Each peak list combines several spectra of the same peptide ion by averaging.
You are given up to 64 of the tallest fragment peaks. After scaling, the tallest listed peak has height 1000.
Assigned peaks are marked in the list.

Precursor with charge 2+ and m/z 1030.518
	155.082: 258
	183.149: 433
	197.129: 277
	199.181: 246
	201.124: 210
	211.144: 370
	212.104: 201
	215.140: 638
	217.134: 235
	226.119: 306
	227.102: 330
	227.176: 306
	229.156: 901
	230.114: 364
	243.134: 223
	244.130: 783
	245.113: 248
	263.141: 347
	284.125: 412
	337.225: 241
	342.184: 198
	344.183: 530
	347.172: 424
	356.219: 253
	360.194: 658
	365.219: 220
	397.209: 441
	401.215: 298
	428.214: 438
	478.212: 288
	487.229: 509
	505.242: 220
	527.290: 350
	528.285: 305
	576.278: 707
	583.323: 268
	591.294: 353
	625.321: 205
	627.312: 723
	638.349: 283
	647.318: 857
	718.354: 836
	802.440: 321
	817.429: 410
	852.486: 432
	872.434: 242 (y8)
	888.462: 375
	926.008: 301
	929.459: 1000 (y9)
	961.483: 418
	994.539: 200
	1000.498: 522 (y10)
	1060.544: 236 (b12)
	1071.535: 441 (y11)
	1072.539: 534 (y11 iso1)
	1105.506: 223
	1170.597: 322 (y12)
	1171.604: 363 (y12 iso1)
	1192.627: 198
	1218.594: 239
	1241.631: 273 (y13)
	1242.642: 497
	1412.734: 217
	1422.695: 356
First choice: F[Nitro]GVSAAAAVAVAAGPVEAAEEK - probable, 90%
Monoisotopic mass: 2059.0222 Da
Intensity explained: 16%
Bonds covered: 6 of 21
Taxon: Escherichia coli
Stretches of unproven order: F1-V9, P15-K22

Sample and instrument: Biological source: Escherichia coli. The spectra were recorded with HCD fragmentation.